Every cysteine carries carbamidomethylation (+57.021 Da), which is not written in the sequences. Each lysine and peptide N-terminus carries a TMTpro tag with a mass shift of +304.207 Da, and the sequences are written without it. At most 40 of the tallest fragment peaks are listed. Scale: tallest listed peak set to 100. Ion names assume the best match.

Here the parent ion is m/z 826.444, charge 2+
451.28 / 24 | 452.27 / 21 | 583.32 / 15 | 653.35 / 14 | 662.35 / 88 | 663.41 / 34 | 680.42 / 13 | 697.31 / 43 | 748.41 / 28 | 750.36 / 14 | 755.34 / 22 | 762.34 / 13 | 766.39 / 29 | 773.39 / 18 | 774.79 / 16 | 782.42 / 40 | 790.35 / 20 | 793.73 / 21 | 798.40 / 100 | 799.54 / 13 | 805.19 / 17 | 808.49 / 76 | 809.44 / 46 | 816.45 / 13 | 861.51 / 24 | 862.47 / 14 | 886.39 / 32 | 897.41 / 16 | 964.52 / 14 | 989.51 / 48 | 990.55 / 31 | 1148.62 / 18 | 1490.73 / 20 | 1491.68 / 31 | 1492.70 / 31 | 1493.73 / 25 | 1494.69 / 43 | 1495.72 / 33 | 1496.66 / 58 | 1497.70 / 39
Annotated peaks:
451.28	y1
755.34	y4
886.39	y5
653.35	b4
766.39	b5
897.41	b6
748.41	b5-H2O
Sequences that fit: {"GSGFIMCSGK": "90%"}
Chemical formula: C59[13C]14H120N14[15N]4O20S2; Monoisotopic mass: 1650.8719 Da; Explained intensity: 14%; Backbone bonds with an ion: 4 of 9; From protein: E3 ubiquitin-protein ligase RNF220 (RNF220, Q5VTB9); Position in protein: 376-385; Taxon: Homo sapiens; Neutral mass: 1650.873 Da

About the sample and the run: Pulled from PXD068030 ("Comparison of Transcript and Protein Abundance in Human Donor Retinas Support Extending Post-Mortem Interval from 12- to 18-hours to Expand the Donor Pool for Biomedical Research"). Sample organism: Homo sapiens. Sample conditions: material: retina (macular punch inferior to fovea); mixed in multiplex: post-mortem interval 12 h and 18 h, 7 donors; fraction: high pH fraction 32% acetonitrile. Enzyme: trypsin. The fragmentation method was CID, and the measurements were made on Orbitrap Eclipse. Fragment tolerance: 0.5 m/z.